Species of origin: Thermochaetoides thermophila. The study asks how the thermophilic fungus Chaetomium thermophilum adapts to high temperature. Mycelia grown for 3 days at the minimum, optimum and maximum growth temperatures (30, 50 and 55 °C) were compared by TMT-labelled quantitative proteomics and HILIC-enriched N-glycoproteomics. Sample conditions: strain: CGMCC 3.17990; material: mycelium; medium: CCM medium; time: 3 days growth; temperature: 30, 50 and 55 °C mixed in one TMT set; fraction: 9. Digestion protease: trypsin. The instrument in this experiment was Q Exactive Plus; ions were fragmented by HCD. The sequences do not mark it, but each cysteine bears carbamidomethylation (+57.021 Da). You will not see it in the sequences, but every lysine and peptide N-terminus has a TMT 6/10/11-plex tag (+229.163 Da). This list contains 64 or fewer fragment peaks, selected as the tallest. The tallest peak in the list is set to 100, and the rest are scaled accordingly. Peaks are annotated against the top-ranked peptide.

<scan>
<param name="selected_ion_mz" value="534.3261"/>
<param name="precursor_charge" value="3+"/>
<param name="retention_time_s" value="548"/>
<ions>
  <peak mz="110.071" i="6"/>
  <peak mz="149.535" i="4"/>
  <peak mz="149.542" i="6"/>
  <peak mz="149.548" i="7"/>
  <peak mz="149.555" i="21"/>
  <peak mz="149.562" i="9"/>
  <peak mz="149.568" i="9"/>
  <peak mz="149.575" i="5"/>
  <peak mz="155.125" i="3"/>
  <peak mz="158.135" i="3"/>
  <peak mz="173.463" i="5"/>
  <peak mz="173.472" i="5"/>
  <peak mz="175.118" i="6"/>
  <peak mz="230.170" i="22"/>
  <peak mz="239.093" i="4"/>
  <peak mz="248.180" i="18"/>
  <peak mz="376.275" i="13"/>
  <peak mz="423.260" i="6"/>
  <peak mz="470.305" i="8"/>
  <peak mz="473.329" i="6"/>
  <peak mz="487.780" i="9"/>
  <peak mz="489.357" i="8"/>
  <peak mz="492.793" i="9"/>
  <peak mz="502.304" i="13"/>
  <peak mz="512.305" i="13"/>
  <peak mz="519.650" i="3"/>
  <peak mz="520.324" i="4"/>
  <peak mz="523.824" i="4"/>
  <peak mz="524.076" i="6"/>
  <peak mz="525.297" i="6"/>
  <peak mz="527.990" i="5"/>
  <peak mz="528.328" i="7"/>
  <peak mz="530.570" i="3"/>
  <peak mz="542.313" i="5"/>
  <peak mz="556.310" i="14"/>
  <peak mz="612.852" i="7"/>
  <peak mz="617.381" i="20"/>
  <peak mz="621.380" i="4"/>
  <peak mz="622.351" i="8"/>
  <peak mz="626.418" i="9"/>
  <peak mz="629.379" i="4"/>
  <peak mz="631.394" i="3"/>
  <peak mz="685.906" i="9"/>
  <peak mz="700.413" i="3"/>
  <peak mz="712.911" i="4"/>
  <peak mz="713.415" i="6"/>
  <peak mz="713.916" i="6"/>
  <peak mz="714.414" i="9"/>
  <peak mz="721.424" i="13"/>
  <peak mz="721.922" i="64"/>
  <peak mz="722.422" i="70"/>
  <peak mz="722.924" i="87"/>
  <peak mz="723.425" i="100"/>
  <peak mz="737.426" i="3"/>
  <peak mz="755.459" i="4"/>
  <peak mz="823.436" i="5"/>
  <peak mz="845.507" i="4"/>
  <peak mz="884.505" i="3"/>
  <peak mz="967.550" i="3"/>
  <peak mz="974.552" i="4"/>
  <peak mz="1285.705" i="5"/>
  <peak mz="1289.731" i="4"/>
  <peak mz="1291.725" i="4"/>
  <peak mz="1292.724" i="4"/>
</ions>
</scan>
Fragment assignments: 376.275 (y1), 489.357 (y2), 626.418 (y3), 755.459 (y4), 884.505 (y5), 621.380 (y6²⁺), 845.507 (b3), 423.260 (b3²⁺), 974.552 (b4), 487.780 (b4²⁺), 556.310 (b5²⁺), 612.852 (b6²⁺), 527.990 (precursor-H2O³⁺), 110.071 (immonium H), 230.170 (intact tag), 528.328 (precursor-H2O³⁺ M+1)
Top candidate: EKEEHLK at M+1, probability 90%
Modified residues: only the fixed ones | Molecular formula: C63[13C]12H125N14[15N]3O20 | Matched intensity: 17% | Neutral mass: 1599.956 Da (M+1 peak)